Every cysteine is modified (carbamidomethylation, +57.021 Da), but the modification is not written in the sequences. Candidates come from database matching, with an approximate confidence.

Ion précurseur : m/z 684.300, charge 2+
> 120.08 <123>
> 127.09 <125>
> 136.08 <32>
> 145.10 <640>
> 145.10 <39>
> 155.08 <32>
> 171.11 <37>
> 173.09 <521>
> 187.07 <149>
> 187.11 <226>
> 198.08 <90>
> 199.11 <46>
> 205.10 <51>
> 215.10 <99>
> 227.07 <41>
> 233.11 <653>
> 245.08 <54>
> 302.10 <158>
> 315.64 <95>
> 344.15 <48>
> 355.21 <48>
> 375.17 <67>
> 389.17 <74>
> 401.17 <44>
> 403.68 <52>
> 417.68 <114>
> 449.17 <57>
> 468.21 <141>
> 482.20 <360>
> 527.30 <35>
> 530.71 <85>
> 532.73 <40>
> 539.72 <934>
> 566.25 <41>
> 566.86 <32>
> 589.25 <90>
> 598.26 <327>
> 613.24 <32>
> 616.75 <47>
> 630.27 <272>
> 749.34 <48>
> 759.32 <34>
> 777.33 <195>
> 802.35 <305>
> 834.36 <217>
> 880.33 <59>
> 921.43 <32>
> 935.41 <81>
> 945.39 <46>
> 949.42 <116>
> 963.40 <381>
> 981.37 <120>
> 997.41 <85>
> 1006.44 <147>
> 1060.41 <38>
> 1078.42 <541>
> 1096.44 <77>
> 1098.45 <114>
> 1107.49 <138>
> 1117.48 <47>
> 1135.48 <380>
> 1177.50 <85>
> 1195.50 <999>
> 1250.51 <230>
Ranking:
#1 ATPTRCDFGEDV 0.99
Modifications: only the fixed ones; Elemental formula: C56H86N16O22S; Calculated monoisotopic mass: 1366.5823 Da; Share of listed intensity explained: 61%; Backbone bonds with an ion: 9 of 11; Protein: RE1-silencing transcription factor-like isoform X4 (LOC113493546, A0A7E5VGK3); Taxon: Trichoplusia ni; Measured neutral mass: 1366.585 Da; Residues whose order the peaks leave open: A1-T2, C6-D7
Fragment annotation: 233.11 -> y2 +DV, 566.25 -> y5 +FGE, 997.41 -> y8 +RCD, 1098.45 -> y9 +T, 1195.50 -> y10 +P, 598.26 -> y10^2+, 173.09 -> b2 +AT, 527.30 -> b5 +PTR, 802.35 -> b7 +CD, 949.42 -> b8 +F, 1006.44 -> b9 +G, 1135.48 -> b10 +E, 1250.51 -> b11 +D, 215.10 -> y2-H2O, 344.15 -> y3-H2O, 401.17 -> y4-H2O, 1177.50 -> y10-H2O, 589.25 -> y10-H2O^2+, 155.08 -> b2-H2O, 1117.48 -> b10-H2O, 616.75 -> b11-H2O^2+, 145.10 -> a2, 921.43 -> a8, 1107.49 -> a10, 171.11 -> int(TP-CO), 187.07 -> int(GE), 199.11 -> int(TP), 205.10 -> int(FG), 227.07 -> int(ED-H2O), 245.08 -> int(ED), 302.10 -> int(GED), 355.21 -> int(PTR), 449.17 -> int(DFGE), 630.27 -> int(PTRCD), 777.33 -> int(PTRCDF), 120.08 -> imm(F)

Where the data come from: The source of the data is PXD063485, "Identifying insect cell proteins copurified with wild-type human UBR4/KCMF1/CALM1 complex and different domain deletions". Organism of origin: Trichoplusia ni. Conditions of this sample: strain: High Five cells; material: purified recombinant human UBR4/KCMF1/CALM1 complex with copurified insect proteins; extract: HisTrap affinity and size-exclusion purification. Cleavage enzyme: trypsin. Fragmentation was carried out by HCD, with Orbitrap Exploris 480 as the instrument.